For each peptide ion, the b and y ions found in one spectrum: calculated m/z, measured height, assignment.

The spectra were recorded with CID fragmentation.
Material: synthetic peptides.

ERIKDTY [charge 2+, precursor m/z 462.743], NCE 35
182.081 39 y1
283.129 56 y2
286.151 17 b2
321.682 17 b5^2
372.206 67 b6^2
398.156 100 y3
399.235 28 b3
526.251 6 y4
527.330 50 b4
639.335 11 y5
642.357 78 b5
743.405 17 b6

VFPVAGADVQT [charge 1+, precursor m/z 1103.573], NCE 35
514.302 3 b5
571.324 4 b6
590.278 4 y6
642.361 16 b7
661.315 23 y7
757.388 22 b8
760.384 2 y8
856.456 96 b9
857.436 100 y9
984.515 92 b10
1004.505 2 y10

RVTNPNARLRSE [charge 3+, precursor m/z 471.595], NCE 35
235.092 4 y2
256.177 4 b2
357.224 21 b3
366.212 12 y6^2
377.204 8 b7^2
391.194 12 y3
423.233 100 y7^2
455.254 38 b8^2
504.278 33 y4
511.796 8 b9^2
528.781 8 y9^2
568.320 12 b5
579.305 62 y10^2
628.839 38 y11^2
633.363 17 b11^2
682.363 8 b6

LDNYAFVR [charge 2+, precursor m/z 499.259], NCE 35
175.119 12 y1
229.118 36 b2
274.187 18 y2
328.182 3 y5^2
343.161 22 b3
385.203 14 y6^2
421.256 80 y3
442.717 5 y7^2
492.293 100 y4
506.225 7 b4
577.262 23 b5
655.356 41 y5
724.330 8 b6
769.399 89 y6
823.398 8 b7
884.426 22 y7

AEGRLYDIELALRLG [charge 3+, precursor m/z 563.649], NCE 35
189.123 5 y2
201.087 2 b2
265.176 1 y5^2
321.719 6 y6^2
345.224 11 y3
345.682 2 b6^2
386.240 2 y7^2
403.196 3 b7^2
414.210 2 b4
442.782 5 y8^2
458.309 34 y4
459.738 15 b8^2
500.295 3 y9^2
524.259 36 b9^2
527.294 5 b5
529.346 41 y5
580.801 30 b10^2
581.827 4 y10^2
616.320 35 b11^2
642.430 18 y6
672.862 12 b12^2
690.357 1 b6
716.420 1 y12^2
744.930 6 y13^2
750.912 100 b13^2
771.472 8 y7
805.384 4 b7
807.454 8 b14^2
809.452 4 y14^2
884.556 2 y8
918.468 5 b8
1047.510 7 b9

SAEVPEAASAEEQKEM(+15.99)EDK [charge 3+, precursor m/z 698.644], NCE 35
288.119 6 b3
387.187 8 b4
854.373 100 y15^2
903.907 17 y16^2
968.428 27 y17^2

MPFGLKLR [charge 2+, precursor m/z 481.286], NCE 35
175.119 10 y1
229.101 3 b2
265.195 1 y4^2
288.203 10 y2
293.705 2 y5^2
367.240 31 y6^2
376.169 11 b3
394.230 2 b7^2
416.298 100 y3
433.190 4 b4
529.382 5 y4
546.274 3 b5
586.404 21 y5
674.369 6 b6
733.472 23 y6
787.453 6 b7
830.525 17 y7

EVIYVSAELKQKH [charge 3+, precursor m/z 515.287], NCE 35
156.077 9 y1
229.118 3 b2
270.666 2 y4^2
327.208 4 y5^2
342.202 2 b3
391.730 3 y6^2
412.230 3 y3
427.248 7 y7^2
470.764 100 y8^2
505.266 5 b4
520.298 42 y9^2
540.325 2 y4
566.816 2 b10^2
601.830 99 y10^2
604.334 2 b5
630.845 3 b11^2
658.372 61 y11^2
691.366 1 b6
694.893 29 b12^2
707.906 2 y12^2